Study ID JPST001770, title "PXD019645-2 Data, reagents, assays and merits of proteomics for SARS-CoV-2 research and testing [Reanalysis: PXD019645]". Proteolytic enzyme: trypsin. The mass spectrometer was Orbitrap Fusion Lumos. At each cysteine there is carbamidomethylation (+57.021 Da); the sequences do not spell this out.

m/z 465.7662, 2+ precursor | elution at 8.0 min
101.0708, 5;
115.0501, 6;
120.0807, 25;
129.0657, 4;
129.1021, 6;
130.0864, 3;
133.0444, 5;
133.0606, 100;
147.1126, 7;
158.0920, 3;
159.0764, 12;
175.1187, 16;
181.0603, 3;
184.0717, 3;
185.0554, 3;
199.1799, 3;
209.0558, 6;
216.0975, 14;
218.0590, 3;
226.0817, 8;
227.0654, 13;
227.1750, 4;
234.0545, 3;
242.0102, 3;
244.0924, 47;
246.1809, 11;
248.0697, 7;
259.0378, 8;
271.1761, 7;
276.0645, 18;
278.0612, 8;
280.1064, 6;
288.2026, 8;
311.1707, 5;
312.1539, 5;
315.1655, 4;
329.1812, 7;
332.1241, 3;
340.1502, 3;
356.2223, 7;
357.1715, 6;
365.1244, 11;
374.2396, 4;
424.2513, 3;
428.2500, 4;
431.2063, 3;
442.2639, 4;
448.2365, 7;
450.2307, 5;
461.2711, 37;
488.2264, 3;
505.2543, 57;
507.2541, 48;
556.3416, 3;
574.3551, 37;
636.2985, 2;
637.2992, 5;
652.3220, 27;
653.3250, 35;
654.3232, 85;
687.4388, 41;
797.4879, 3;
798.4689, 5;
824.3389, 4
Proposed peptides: {"DQLLSQVK": "99%"}
Bonds covered: 6 of 7
Matched peaks: [(147.1126, "y1"), (246.1809, "y2"), (374.2396, "y3"), (461.2711, "y4"), (574.3551, "y5"), (687.4388, "y6"), (244.0924, "b2"), (129.1021, "y1-H2O"), (130.0864, "y1-NH3"), (556.3416, "y5-H2O"), (797.4879, "y7-H2O"), (798.4689, "y7-NH3"), (226.0817, "b2-H2O"), (227.0654, "b2-NH3"), (340.1502, "b3-NH3"), (216.0975, "a2"), (329.1812, "a3"), (315.1655, "internal-SQV"), (428.2500, "internal-LSQV"), (442.2639, "internal-QLLS"), (101.0708, "imm(Q)")]